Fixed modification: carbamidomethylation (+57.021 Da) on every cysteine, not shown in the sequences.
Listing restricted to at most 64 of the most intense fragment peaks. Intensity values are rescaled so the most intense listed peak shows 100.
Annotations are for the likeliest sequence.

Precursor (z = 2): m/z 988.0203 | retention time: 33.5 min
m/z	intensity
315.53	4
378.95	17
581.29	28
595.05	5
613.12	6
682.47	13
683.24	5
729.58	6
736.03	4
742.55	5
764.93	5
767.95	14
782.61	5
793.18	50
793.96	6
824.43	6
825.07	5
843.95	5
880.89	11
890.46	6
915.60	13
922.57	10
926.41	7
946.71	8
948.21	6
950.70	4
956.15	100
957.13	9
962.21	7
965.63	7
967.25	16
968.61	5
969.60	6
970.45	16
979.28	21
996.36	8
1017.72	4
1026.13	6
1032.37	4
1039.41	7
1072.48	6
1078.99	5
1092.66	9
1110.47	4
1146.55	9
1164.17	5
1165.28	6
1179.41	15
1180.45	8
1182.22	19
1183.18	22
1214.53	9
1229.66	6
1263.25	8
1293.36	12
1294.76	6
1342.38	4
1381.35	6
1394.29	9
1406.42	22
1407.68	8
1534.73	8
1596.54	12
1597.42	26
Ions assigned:
ion	m/z
y3	378.95
y5 or y11-H2O 2+	581.29
b6	682.47
y14 2+	767.95
y7	793.18
y15 2+	824.43
y16 2+	880.89
y9-NH3	962.21
a9	968.61
y9	979.28
b9	996.36
y11	1179.41
y11 isotope	1180.45
y12	1293.36
y13	1406.42
y14	1534.73
b15	1596.54
Top hit: TLIIKLNSIGEPDSDGM[+15.9949]R (near certain)
Modified residues: oxidation on M17; Formula: C83H143N23O30S; Intensity explained: 36%; Bond coverage: 9 of 17; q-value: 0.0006; Protein's organism: Trichococcus patagoniensis; Neutral mass: 1974.026 Da

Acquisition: Sample source (organism): Trichococcus patagoniensis. The sample: strain: DSM 18806T; material: cells; treatment: growth at 30 °C; extract: French press lysate, in-gel tryptic digest; fraction: gel slice a. Cleaved with trypsin. Mass spectrometer LTQ Orbitrap, fragmentation CID. Fragments were measured at unit resolution, so match them within 0.5 m/z.